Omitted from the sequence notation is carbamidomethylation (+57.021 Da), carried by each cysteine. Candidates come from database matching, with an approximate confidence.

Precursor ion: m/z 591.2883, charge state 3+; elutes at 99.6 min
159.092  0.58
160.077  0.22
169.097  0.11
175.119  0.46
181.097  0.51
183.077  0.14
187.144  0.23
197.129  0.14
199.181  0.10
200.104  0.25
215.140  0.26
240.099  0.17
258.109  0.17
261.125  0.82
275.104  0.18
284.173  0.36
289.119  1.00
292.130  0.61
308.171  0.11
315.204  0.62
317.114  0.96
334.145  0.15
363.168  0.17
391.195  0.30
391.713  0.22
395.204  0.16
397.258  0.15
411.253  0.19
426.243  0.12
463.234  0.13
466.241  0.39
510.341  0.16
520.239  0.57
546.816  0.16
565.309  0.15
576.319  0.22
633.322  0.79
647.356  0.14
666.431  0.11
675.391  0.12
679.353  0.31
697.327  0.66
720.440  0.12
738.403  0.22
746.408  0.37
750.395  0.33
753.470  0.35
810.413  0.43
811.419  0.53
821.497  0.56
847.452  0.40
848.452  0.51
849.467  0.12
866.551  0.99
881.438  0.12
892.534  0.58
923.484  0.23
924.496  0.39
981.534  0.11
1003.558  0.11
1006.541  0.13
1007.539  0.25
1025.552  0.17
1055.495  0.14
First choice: AQAFDALSSMANVAGYR (highly likely, 90%)
Modifications: none | Formula: C76H118N22O25S | Calculated monoisotopic mass: 1770.8359 Da | Cleavages seen: 9 of 16 | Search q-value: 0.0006 | Neutral mass: 1770.843 Da | Stretches of unproven order: A1-Q2, A3-L7, G15-Y16
Annotated peaks:
175.119,y1
183.077,b2-NH3
200.104,b2
395.204,y3
466.241,y4
565.309,y5
679.353,y6
750.395,y7
881.438,y8
1055.495,y10
Likely co-fragmented peptide: GPVRDGDILTLLESER/3 at m/z 590.65, with y3 391.195, y4 520.239, y5 633.322, b7 697.327, y6 746.408, b8 810.413, y7 847.452

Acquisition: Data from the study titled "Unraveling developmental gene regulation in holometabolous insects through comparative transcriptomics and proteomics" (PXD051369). This sample is of Bombyx mori origin. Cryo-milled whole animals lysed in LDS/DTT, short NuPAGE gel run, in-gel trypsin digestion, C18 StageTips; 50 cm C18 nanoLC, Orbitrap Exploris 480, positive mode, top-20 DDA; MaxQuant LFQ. Conditions of this sample: material: whole animal; time: pupa, day 3 post-pupation; stage: pupa. The protein sample was treated with trypsin for digestion. The mass spectrometer used was Orbitrap Exploris 480, with HCD as the fragmentation method.